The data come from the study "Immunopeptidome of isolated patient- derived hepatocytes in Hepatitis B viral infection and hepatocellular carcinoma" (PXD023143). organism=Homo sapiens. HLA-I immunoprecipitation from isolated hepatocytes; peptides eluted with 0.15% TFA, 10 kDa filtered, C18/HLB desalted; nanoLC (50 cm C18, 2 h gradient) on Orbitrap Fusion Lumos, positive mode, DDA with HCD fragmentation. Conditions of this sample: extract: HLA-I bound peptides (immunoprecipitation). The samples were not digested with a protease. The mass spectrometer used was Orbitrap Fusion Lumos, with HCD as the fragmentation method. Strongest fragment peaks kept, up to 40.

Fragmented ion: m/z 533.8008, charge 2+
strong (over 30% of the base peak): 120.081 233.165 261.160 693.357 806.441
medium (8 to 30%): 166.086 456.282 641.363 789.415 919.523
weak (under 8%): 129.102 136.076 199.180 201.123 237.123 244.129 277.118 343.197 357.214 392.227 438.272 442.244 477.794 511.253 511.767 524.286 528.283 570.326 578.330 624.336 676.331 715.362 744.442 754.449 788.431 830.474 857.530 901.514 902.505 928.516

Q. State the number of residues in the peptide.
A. 9 residues in total.

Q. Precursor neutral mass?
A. Applying (m/z − 1.00728) × 2 yields 1065.587 Da.

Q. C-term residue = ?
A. That is phenylalanine (F).

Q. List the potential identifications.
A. FLIDKVNAF
Posterior probability: 0.99

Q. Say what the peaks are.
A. 120.081: immonium F, 166.086: y1, 233.165: a2, 237.123: y2, 244.129: DK internal, 261.160: b2, 343.197: DKV internal, 357.214: IDK internal, 456.282: IDKV internal, 578.330: y5, 676.331: y6-NH3, 693.357: y6, 788.431: y7-H2O, 789.415: y7-NH3, 806.441: y7, 830.474: b7, 901.514: b8, 902.505: y8-NH3, 919.523: y8

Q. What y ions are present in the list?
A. y1, y2, y5, y6, y7 and y8.

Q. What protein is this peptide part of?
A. Interferon-induced GTP-binding protein Mx1 (MX1, P20591), residues 374 to 382.